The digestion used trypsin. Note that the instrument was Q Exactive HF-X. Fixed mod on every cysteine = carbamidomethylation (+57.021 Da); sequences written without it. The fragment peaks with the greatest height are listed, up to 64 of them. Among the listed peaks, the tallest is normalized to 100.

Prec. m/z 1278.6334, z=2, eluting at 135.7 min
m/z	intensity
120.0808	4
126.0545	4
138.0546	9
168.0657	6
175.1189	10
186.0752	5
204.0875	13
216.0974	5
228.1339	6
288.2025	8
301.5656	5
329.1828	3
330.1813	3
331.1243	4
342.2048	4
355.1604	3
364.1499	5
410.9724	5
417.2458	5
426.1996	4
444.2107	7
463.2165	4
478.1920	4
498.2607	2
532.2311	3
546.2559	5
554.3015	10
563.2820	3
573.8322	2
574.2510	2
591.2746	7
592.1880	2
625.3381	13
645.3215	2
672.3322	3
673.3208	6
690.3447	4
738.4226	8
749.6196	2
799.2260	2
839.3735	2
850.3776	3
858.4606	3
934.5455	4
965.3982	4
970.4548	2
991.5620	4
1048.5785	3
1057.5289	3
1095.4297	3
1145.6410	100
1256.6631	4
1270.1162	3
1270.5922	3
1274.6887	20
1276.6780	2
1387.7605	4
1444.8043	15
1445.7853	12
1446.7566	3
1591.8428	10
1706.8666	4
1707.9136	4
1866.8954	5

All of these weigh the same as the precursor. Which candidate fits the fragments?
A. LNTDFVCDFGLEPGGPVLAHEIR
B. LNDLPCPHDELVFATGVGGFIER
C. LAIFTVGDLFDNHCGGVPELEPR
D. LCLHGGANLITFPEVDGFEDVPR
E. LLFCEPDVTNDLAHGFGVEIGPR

Candidate A.

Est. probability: 0.99
Assignments: immonium F at 120.0808; y1 at 175.1189; internal NT at 216.0974; b2 at 228.1339; y2 at 288.2025; b3 at 329.1828; internal NTD at 331.1243; internal TDF at 364.1499; y3 at 417.2458; b4-H2O at 426.1996; b4 at 444.2107; internal TDFV at 463.2165; internal NTDF at 478.1920; y4 at 554.3015; a5 at 563.2820; b5-NH3 at 574.2510; b5 at 591.2746; y5 at 625.3381; b6-H2O at 672.3322; b6-NH3 at 673.3208; b6 at 690.3447; y6 at 738.4226; b7 at 850.3776; y8 at 934.5455; b8 at 965.3982; y9 at 991.5620; y10 at 1048.5785; b9-NH3 at 1095.4297; y11 at 1145.6410; y12-H2O at 1256.6631; precursor-NH3²⁺ at 1270.1162; y12 at 1274.6887; y13 at 1387.7605; y14 at 1444.8043; y15 at 1591.8428; y16 at 1706.8666; y17 at 1866.8954